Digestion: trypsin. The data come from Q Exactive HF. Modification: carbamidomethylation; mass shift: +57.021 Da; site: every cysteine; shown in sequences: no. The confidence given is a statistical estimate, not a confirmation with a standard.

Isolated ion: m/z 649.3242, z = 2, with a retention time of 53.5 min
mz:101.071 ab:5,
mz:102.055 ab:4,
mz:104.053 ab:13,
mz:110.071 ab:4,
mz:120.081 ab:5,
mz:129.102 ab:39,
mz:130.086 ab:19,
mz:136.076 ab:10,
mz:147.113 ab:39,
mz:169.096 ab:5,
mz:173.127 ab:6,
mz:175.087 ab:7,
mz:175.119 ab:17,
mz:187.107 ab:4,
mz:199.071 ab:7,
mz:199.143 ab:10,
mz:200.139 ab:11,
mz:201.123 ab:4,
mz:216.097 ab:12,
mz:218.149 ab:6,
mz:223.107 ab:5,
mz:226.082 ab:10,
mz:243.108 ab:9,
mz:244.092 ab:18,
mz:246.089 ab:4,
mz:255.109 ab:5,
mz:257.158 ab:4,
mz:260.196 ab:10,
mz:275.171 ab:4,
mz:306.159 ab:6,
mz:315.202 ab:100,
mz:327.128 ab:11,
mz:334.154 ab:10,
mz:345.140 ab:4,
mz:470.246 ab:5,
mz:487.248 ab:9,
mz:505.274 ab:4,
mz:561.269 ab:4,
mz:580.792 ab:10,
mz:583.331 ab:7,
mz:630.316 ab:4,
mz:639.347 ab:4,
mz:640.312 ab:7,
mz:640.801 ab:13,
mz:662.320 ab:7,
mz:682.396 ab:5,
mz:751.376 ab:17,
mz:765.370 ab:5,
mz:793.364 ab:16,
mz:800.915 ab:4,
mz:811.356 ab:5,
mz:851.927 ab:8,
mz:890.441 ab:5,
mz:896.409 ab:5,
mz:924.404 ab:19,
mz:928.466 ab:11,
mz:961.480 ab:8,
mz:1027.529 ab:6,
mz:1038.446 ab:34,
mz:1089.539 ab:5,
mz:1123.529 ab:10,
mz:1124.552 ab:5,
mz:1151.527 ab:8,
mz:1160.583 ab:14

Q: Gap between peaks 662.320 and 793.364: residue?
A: The spacing comes out at 131.044. That corresponds to methionine (M), residue mass 131.040.

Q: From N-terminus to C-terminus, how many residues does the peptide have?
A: 10 residues.

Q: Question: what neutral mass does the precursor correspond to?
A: Subtract 1.00728 from the m/z and multiply the result by 2: 1296.634 Da.

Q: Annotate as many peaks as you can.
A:
- y1+, 147.113
- y2+, 260.196
- y4+, 505.274
- b4+, 561.269
- b5+, 662.320
- b6+, 793.364
- b7+, 924.404
- b8+, 1038.446
- b9+, 1151.527
- y1-H2O+, 129.102
- y1-NH3+, 130.086
- y9-H2O+, 1123.529
- a6+, 765.370
- a7+, 896.409
- precursor-H2O++, 640.312
- precursor-NH3++, 640.801
- immonium Q, 101.071
- immonium E, 102.055
- immonium M, 104.053
- immonium F, 120.081

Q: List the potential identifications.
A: RFQETMMNIK (almost certain)
Probably mixed in: NETVGNAVAQANKPNFDR [z=3] - y1+ 175.119, b2+ 244.092, b3+ 345.140, y7+ 890.441, y8+ 961.480, y9+ 1089.539, y10+ 1160.583